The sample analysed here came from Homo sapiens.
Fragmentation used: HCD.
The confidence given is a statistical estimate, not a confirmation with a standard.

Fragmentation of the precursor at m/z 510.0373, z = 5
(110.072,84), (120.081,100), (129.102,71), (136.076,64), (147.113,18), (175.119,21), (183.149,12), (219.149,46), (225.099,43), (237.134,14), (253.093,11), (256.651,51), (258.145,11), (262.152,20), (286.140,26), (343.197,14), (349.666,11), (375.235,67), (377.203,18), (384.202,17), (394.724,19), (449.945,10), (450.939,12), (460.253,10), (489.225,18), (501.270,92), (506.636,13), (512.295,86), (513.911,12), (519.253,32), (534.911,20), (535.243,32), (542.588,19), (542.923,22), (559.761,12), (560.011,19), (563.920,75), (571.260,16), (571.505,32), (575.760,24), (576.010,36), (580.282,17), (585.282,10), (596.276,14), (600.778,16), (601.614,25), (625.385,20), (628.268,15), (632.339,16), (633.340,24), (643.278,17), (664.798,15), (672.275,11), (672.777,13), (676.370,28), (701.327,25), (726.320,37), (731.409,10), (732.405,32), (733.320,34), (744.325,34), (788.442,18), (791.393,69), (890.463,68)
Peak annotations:
- 175.119: y1 +R
- 262.152: y2 +S
- 375.235: y3 +L
- 512.295: y4 +H
- 256.651: y4^2
- 625.385: y5 +L
- 788.442: y6 +Y
- 394.724: y6^2
- 664.798: y10^2
- 733.320: y11^2 +H
- 489.225: y11^3
- 534.911: y12^3 +H
- 563.920: y13^3 +S
- 601.614: y14^3 +I
- 384.202: b3 +FVH
- 643.278: b6 +SDG
- 744.325: b7 +T
- 701.327: y11-CH4SO^2
- 726.320: b7-H2O
- 600.778: b11-H2O^2
- 219.149: a2
- 506.636: precursor-NH3^5
- 225.099: int. HS
- 237.134: int. VH
- 253.093: int. HD
- 110.072: imm(H)
- 120.081: imm(F)
- 136.076: imm(Y)
- 535.243: y12^3 iso1
Likeliest peptide: FVHSDGTISHHDM[+15.9949]YDYLHLSR
Posterior probability: 99%
Modified residues: oxidation on M13
Elemental formula: C112H160N32O35S
Calculated mass: 2545.1445 Da
Error: +2.2 ppm
Matched intensity: 55%
Bond coverage: 13 of 20
From protein: Platelet-activating factor acetylhydrolase IB subunit alpha1 (PAFAH1B3, Q15102)
Organism: Homo sapiens
Observed mass: 2545.150 Da
Order taken from the database: F1-H3, S4-G6, D12-D15